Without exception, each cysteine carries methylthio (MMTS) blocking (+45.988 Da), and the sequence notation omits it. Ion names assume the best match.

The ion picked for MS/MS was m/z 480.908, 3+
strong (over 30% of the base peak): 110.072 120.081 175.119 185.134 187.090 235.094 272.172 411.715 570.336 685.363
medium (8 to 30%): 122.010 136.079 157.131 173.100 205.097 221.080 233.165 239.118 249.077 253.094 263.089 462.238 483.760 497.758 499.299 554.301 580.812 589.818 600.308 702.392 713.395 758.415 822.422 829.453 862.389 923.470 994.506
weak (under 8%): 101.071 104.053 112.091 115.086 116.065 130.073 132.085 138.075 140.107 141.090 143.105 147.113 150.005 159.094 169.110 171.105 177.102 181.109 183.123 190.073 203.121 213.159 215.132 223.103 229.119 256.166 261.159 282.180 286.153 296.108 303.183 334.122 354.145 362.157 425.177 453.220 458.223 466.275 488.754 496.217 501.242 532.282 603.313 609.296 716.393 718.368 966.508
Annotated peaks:
mz,ion
101.071,Imm-Q
110.072,Imm-H
122.010,a1
175.119,y1
235.094,a2
253.094,int HD
256.166,int ALA
263.089,b2
286.153,y2-NH3
334.122,b3
411.715,y7++
425.177,int ATHD
462.238,y8++
488.754,y9-H2O++
497.758,y9++
499.299,y4
554.301,y10++
570.336,y5
580.812,y11-H2O++
589.818,y11++
685.363,y6
822.422,y7
923.470,y8
994.506,y9
Call: CLALATHDAPVQR
Match probability: 0.99
Elemental formula: C60H101N19O18S2
Explained intensity: 47%
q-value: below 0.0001
Neutral mass: 1439.702 Da
Stretches of unproven order: C1-L2, P10-Q12

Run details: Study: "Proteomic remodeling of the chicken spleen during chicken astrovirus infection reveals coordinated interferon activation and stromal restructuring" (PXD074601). Sample source (organism): Gallus gallus. Experimental condition: strain: specific-pathogen-free White Leghorn; material: spleen; time: 4 days post-infection. Proteins were digested with trypsin. The measurements were made on Q Exactive.